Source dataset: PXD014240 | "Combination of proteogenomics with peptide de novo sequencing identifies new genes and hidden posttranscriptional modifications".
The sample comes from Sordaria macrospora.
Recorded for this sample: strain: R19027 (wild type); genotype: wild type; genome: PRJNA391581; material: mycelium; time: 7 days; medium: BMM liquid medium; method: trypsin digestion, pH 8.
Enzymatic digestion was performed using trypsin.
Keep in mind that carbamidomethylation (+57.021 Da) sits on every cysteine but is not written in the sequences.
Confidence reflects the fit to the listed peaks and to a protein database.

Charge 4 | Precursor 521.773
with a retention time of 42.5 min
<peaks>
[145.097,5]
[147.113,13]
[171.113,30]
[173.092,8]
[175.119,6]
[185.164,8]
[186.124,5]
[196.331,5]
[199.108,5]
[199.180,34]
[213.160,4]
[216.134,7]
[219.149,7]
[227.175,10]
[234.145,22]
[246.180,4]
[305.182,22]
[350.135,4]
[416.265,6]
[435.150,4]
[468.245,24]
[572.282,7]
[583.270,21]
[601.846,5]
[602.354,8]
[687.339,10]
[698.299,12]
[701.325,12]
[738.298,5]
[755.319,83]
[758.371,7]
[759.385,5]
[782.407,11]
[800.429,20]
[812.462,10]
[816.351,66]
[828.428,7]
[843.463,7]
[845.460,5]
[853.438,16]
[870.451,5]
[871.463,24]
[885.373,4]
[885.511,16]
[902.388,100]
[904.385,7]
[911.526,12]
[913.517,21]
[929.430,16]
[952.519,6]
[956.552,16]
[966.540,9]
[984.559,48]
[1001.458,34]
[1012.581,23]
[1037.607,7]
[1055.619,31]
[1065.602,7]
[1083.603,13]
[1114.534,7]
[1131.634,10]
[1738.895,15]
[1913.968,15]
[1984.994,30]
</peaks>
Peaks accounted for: 147.113 = y1 | 234.145 = y2 | 305.182 = y3 | 468.245 = y4 | 583.270 = y5 | 698.299 = y6 | 755.319 = y7 | 902.388 = y8 | 1001.458 = y9 | 1114.534 = y10 | 1913.968 = y17 | 1984.994 = y18 | 171.113 = b2 | 216.134 = y2-H2O | 738.298 = y7-NH3 | 952.519 = b9-H2O | 1065.602 = b10-H2O | 145.097 = int AT-CO | 173.092 = int AT | 185.164 = int LV-CO | 199.180 = int LL-CO | 213.160 = int LV | 227.175 = int LL | 350.135 = int DYA | 435.150 = int FGDD
Top hit: VATGERDKLLVFGDDYASK - 99%
PTMs: none | Molecular formula: C92H146N24O31 | Share of listed intensity explained: 50% | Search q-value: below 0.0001 | Species: Sordaria macrospora | Precursor neutral mass: 2083.063 Da